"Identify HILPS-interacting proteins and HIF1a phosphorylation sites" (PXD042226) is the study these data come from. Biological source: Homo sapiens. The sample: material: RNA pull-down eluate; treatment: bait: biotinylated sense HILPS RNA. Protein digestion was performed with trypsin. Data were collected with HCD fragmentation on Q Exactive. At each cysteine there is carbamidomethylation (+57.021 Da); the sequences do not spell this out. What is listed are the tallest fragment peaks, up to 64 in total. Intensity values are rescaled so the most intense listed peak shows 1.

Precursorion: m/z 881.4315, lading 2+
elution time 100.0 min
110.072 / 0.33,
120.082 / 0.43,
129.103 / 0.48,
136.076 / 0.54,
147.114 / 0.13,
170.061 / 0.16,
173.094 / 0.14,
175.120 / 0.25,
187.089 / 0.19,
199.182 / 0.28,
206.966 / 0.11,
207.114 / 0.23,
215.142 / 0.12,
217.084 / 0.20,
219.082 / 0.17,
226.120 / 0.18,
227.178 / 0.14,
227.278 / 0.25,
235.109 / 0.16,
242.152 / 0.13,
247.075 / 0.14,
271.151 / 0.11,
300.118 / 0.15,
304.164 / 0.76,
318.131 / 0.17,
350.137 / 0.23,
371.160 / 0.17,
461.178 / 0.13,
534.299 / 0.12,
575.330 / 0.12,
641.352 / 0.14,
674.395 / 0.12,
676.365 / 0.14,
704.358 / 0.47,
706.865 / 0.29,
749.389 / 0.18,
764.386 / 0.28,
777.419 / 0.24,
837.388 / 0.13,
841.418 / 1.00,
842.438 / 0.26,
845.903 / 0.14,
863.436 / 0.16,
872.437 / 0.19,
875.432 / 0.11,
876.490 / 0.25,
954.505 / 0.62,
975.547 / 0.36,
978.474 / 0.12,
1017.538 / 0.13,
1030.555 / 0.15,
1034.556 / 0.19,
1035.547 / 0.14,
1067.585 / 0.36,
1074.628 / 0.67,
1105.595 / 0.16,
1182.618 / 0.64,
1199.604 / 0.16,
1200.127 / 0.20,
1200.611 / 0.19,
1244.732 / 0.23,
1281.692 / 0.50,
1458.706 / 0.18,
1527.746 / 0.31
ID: AYN[Deamidated]MVDIIHSVVDER
Probability: 99%
Lower-ranked matches: nothing close
Modified residues: deamidation on N3
Molecular formula: C76H120N20O26S
Calculated monoisotopic mass: 1760.8403 Da
Precursor error: +4.6 ppm
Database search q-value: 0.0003
Protein: Propionyl-CoA carboxylase beta chain, mitochondrial (PCCB, P05166)
Location: 313-327
Precursor neutral mass: 1760.848 Da
Order taken from the database: S10-D13
What each peak is:
ion	m/z
imm(H)	110.072
imm(Y)	136.076
y1	175.120
internal II-CO	199.182
a2	207.114
internal N[Deamidated]M-CO	219.082
internal II	227.178
b2	235.109
internal N[Deamidated]M	247.075
y2	304.164
b3	350.137
y9^2	534.299
y11^2	641.352
y6	704.358
y12^2	706.865
y13^2	764.386
y14-NH3^2	837.388
y7	841.418
y14^2	845.903
p-H2O^2	872.437
y8	954.505
y9	1067.585
y10	1182.618
y11	1281.692
b13	1458.706
y13	1527.746